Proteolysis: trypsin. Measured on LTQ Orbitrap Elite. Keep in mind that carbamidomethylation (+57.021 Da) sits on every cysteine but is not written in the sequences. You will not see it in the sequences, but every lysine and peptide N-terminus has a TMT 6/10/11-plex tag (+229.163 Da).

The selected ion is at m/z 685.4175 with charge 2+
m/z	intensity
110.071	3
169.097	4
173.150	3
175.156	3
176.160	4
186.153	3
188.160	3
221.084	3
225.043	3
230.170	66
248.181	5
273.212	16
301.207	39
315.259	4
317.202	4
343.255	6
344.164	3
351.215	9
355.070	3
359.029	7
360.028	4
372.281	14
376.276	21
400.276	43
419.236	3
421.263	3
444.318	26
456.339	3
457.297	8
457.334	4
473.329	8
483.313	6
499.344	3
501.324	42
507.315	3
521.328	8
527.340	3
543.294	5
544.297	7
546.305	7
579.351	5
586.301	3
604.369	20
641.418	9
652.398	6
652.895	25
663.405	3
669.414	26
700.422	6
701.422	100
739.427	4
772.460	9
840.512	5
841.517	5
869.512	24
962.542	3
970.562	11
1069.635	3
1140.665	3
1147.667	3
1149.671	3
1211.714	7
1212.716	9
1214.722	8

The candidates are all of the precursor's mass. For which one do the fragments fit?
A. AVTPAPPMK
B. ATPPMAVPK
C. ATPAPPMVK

It is A, AVTPAPPMK.

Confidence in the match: high, 99%
Fragment ions: 376.276 is y1, 507.315 is y2, 604.369 is y3, 701.422 is y4, 351.215 is y4^2+, 772.460 is y5, 869.512 is y6, 970.562 is y7, 1069.635 is y8, 301.207 is b1, 400.276 is b2, 501.324 is b3, 669.414 is b5, 483.313 is b3-18, 273.212 is a1, 372.281 is a2, 473.329 is a3, 641.418 is a5, 169.097 is PA internal, 230.170 is cleaved tag